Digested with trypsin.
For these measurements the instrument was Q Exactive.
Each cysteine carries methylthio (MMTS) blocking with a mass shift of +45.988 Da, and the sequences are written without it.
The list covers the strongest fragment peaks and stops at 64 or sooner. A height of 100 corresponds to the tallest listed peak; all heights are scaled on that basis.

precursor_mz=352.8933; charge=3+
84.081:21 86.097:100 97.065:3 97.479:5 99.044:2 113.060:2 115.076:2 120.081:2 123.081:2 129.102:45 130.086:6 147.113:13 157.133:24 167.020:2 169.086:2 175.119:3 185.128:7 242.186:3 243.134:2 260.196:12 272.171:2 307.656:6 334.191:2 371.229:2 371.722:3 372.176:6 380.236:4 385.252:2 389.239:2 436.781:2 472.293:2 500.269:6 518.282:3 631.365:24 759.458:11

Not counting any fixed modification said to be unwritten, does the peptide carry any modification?
Negative.

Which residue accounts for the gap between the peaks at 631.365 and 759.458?
A difference of 128.093 is observed; it matches lysine (K), residue mass 128.095.

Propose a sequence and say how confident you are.
* LALKLEELK: 99%

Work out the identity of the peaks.
immonium L/I: 86.097
y1-H2O: 129.102
y5: 631.365
a2: 157.133
immonium K-NH3: 84.081
y1: 147.113
y2: 260.196
y6: 759.458
b2: 185.128
y1-NH3: 130.086
int LEE: 372.176
y4-H2O: 500.269
y6²⁺: 380.236
y2-H2O: 242.186
y4: 518.282
y6-NH3²⁺: 371.722
y3-H2O: 371.229
y8²⁺: 472.293
int LE: 243.134
y7²⁺: 436.781
y3: 389.239

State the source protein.
Transaminated amino acid decarboxylase (ARO10, Q06408), residues 589 to 597.

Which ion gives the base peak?
At m/z 86.097: immonium L/I, corresponding to the immonium ion of leucine or isoleucine.

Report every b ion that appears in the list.
b2.

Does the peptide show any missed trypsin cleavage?
Missed cleavages: 1; C-terminal to K4.